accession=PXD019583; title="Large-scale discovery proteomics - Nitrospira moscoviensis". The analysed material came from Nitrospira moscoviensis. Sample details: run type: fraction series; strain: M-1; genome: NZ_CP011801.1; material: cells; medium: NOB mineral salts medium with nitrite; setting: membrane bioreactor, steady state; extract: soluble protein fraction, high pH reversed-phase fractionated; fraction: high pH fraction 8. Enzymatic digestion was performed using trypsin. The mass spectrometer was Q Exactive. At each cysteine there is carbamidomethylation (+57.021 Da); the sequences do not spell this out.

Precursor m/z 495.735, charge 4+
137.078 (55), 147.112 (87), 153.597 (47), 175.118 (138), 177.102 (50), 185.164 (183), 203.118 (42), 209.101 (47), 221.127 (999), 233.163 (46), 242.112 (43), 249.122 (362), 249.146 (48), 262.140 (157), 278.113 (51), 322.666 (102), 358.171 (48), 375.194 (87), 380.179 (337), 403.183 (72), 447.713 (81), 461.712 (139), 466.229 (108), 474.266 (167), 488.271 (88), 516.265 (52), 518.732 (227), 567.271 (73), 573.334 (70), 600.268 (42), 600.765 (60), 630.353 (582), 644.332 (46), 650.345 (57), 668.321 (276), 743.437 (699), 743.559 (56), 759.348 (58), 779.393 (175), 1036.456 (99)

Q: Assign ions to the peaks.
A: b7 2+ at 380.179 | y6 at 668.321 | b9 2+ at 518.732 | y2 at 262.140 | b8 2+ at 461.712 | y4 at 466.229 | b6 2+ at 322.666 | b9 at 1036.456 | a5 at 488.271 | y1 at 147.112 | y5 at 567.271 | b4 at 403.183 | b10 2+ isotope at 600.765 | b7 at 759.348 | b5 at 516.265 | b2 at 209.101 | b6 at 644.332 | b10 2+ at 600.268

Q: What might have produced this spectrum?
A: HAGHIQDYNYITTGFDK
Posterior probability: 0.99

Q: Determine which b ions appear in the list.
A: b2, b4, b5, b6, b7, b8, b9 and b10.